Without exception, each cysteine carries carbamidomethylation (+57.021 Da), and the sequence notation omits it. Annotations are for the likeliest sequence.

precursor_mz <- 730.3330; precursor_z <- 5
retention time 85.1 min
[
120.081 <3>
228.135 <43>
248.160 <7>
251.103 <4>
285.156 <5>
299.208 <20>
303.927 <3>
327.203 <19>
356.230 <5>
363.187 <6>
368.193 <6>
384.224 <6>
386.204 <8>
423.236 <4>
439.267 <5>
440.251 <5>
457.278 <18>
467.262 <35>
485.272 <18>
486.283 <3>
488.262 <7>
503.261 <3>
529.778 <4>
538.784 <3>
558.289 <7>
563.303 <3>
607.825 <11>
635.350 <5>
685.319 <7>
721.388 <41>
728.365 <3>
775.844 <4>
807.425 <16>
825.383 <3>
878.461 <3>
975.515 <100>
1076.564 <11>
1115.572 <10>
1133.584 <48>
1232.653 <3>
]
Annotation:
ion	m/z
b(12)++	685.319
y(14)-H2O++	825.383
imm. F	120.081
Plausible peptides:
  ERFPSLHGDCVALPNGDDGECRGNLFMDINNK - tentative, 45%
  other - tentative, 55%
Precursor neutral mass: 3646.629 Da

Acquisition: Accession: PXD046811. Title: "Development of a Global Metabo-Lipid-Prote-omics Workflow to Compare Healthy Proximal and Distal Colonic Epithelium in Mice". Organism(s): Mus musculus. Recorded for this sample: genotype: wild type; health: healthy. Digestion protease: trypsin. Instrument: Q Exactive HF-X (fragmentation by HCD).